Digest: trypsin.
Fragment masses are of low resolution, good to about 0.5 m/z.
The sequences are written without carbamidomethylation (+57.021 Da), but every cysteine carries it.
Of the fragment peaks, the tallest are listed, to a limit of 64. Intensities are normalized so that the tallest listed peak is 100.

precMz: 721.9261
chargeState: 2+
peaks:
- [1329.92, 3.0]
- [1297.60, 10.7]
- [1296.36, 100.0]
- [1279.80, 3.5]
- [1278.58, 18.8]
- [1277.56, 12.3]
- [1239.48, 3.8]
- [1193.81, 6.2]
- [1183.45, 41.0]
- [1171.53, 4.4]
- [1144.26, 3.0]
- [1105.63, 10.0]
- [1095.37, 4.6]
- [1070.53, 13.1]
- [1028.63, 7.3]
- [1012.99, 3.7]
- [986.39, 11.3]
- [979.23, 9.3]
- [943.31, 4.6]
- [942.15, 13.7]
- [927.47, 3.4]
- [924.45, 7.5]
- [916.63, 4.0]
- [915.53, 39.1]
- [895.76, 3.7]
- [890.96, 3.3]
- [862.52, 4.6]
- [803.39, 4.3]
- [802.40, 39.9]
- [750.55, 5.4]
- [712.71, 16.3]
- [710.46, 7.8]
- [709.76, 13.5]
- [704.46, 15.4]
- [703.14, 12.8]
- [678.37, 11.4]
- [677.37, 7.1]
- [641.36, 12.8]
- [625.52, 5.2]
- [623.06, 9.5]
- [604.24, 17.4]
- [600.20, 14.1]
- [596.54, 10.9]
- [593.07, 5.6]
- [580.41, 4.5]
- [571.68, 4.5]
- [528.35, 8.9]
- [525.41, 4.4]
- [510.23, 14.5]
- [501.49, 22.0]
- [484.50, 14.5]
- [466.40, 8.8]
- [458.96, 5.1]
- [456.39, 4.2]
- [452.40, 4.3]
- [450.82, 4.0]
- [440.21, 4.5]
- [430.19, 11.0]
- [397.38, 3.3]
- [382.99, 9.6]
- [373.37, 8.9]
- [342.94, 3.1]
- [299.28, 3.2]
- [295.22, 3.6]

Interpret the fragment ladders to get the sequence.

Precursor m/z = 721.9261, charge = 2+, neutral mass = 1441.838 Da.

The y series goes from the C-terminus, and its starting value is water plus a proton (19.018):
y? 373.37: +354.35 = an unresolved gap
y? 501.49: +128.12 = K/Q
y? 600.20: +98.71 = V
y? 802.40: +202.20 = tentatively A + M, or D + S, or T + T, order unknown
y? 915.53: +113.13 = L/I
y? 1028.63: +113.10 = L/I
y? 1171.53: +142.90 = an unresolved gap
From the last y ion to the whole peptide (MH+): 271.31 = tentatively D + R, order unknown

b ladder as read from the N-terminus, with a proton (1.007) as the base:
b? 528.35: +527.34 = an unresolved gap
b? 641.36: +113.01 = L/I
b? 1070.53: +429.17 = an unresolved gap
b? 1183.45: +112.92 = L/I
b? 1296.36: +112.91 = L/I
MH+ minus water minus the last b ion: 128.47 = K/Q

Result: (271.31 Da)(142.90 Da)LL(202.20 Da)V(K/Q)LL(K/Q), incomplete where a mass is shown. Read L as L or I.

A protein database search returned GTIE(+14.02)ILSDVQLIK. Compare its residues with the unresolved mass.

GTI weighs 271.153, for the gap of 271.31.
E(+14.02) weighs 143.058, for the gap of 142.90.
SD weighs 202.059, for the gap of 202.20.
Total: 1441.839 Da calculated, 1441.838 Da from the precursor.

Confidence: strong, 90%
Fragment annotation:
m/z 373.37: y3
m/z 501.49: y4
m/z 600.20: y5
m/z 802.40: y7
m/z 915.53: y8
m/z 1028.63: y9
m/z 1171.53: y10
m/z 528.35: b5
m/z 641.36: b6
m/z 1070.53: b10
m/z 1183.45: b11
m/z 1296.36: b12
m/z 510.23: b5-H2O
m/z 710.46: b7-H2O
m/z 924.45: b9-H2O
m/z 1278.58: b12-H2O
m/z 712.71: parent-H2O²⁺
m/z 803.39: y7+i
m/z 916.63: y8+i